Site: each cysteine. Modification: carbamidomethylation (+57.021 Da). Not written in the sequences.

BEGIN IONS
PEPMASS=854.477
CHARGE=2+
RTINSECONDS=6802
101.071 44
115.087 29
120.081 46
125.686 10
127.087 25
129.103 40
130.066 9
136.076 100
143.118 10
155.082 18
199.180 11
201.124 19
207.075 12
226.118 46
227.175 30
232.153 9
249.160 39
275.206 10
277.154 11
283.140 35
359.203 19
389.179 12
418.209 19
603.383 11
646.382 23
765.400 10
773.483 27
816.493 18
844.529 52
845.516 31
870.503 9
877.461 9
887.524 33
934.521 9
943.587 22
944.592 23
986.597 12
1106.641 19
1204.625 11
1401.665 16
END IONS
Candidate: no peptide assigned

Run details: The study's record names Mycobacterium tuberculosis and Homo sapiens. The sample: extract: FASP tryptic digest. Digest: trypsin. Mass spectrometer: Q Exactive. Fragmentation method: HCD.